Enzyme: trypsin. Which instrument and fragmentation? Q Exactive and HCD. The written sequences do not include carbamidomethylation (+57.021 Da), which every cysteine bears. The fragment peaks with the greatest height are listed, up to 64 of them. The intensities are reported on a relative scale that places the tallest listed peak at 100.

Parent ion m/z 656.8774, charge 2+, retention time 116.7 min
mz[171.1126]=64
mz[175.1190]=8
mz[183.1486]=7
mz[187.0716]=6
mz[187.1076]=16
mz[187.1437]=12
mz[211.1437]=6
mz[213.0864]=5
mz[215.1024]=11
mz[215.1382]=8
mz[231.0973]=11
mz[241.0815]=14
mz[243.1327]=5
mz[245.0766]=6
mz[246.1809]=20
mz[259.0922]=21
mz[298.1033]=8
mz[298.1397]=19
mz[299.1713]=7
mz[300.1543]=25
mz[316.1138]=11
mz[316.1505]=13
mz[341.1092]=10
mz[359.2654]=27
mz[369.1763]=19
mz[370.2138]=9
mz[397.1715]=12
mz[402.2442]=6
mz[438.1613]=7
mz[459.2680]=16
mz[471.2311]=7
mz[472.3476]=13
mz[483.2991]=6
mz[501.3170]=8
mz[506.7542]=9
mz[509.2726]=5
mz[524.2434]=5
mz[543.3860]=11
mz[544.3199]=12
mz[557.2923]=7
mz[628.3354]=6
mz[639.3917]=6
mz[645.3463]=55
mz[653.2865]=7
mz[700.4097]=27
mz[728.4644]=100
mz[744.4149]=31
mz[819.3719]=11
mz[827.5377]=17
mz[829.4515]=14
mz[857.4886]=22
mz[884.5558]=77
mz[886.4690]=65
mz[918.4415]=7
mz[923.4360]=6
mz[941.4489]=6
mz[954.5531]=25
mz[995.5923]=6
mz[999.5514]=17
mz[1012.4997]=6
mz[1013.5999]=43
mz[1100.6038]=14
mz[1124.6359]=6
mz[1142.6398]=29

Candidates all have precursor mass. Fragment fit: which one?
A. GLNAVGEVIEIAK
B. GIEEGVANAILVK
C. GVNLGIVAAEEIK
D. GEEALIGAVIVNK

B, i.e. GIEEGVANAILVK.

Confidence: confident, 99%
Labelled peaks: 246.1809: y2+, 359.2654: y3+, 472.3476: y4+, 543.3860: y5+, 728.4644: y7+, 827.5377: y8+, 884.5558: y9+, 1013.5999: y10+, 1142.6398: y11+, 171.1126: b2+, 300.1543: b3+, 995.5923: y10-H2O+, 1124.6359: y11-H2O+, 298.1033: EEG-H2O internal, 299.1713: NAI internal, 316.1138: EEG internal